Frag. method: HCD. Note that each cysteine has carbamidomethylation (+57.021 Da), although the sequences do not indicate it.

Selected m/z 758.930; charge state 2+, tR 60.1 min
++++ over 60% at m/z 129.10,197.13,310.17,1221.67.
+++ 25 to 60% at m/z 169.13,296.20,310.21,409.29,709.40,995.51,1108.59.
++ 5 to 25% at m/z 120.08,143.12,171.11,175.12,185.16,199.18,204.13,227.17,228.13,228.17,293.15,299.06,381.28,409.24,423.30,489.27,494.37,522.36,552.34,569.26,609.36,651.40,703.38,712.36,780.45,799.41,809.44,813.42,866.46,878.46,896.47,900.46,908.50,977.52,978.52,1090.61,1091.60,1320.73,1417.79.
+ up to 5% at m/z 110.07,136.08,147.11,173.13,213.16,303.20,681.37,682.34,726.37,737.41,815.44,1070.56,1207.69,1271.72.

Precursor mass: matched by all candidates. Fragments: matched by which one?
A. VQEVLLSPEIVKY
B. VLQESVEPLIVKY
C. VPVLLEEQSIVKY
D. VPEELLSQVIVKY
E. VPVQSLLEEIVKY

The peptide is VPVLLEEQSIVKY (C). The matched b and y ions number 6 for A, 6 for B, 19 for C, 9 for D and 9 for E.

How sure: 0.99
Fragment annotation: [(197.13, "b_2"), (1221.67, "y_10"), (310.17, "y_2"), (1108.59, "y_9"), (169.13, "a_2"), (310.21, "int. PVL"), (995.51, "y_8"), (296.20, "b_3"), (409.29, "b_4"), (709.40, "y_12(2+)"), (1320.73, "y_11"), (977.52, "b_9-18"), (866.46, "y_7"), (228.17, "int. VK"), (423.30, "int. PVLL"), (381.28, "a_4"), (1090.61, "b_10-18"), (552.34, "int. PVLLE"), (1091.60, "b_10-17"), (651.40, "b_6"), (908.50, "b_8"), (522.36, "b_5"), (494.37, "a_5"), (409.24, "y_3"), (978.52, "b_9-17"), (780.45, "b_7"), (1417.79, "y_12"), (227.17, "int. LL"), (293.15, "y_2-17"), (199.18, "int. LL-28"), (609.36, "y_5"), (185.16, "int. VL-28"), (213.16, "int. VL"), (136.08, "imm(Y)"), (1207.69, "b_11"), (737.41, "y_6")]